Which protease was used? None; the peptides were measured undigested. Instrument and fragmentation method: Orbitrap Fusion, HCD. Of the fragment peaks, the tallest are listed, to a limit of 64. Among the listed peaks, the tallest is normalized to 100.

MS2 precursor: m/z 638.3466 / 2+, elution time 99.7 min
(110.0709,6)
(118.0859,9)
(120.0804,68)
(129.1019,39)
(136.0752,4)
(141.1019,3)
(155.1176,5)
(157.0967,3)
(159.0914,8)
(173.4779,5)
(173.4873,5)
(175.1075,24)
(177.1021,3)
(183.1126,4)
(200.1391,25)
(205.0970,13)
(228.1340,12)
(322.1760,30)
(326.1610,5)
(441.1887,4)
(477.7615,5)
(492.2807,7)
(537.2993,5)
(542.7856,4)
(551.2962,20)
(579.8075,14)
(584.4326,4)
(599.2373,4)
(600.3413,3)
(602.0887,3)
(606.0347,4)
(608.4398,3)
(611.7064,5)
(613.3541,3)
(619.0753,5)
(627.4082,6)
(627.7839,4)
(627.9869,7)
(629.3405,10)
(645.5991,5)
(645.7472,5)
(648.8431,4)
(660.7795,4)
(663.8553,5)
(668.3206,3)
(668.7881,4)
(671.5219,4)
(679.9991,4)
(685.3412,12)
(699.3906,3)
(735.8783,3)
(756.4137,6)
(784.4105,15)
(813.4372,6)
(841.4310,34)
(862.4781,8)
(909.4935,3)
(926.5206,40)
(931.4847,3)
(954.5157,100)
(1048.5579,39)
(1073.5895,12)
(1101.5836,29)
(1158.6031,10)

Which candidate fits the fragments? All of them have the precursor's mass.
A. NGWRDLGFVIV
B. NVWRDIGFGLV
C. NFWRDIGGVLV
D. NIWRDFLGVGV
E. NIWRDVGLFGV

Candidate E. Matches (b and y ions) = 3 for A, 6 for B, 3 for C, 10 for D and 16 for E.

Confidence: high, 99%
Identified fragments: {"y1": 118.0859, "y2": 175.1075, "y3": 322.1760, "y5": 492.2807, "y8": 862.4781, "y9": 1048.5579, "b2": 228.1340, "b5": 685.3412, "b6": 784.4105, "b7": 841.4310, "b8": 954.5157, "b8++": 477.7615, "b9": 1101.5836, "b9++": 551.2962, "b10": 1158.6031, "b10++": 579.8075, "y2-H2O": 157.0967, "b5-NH3": 668.3206, "b9-NH3++": 542.7856, "a2": 200.1391, "a6": 756.4137, "a7": 813.4372, "a8": 926.5206, "a9": 1073.5895, "precursor-H2O++": 629.3405, "int(FG-CO)": 177.1021, "int(FG)": 205.0970, "F immonium": 120.0804, "W immonium": 159.0914}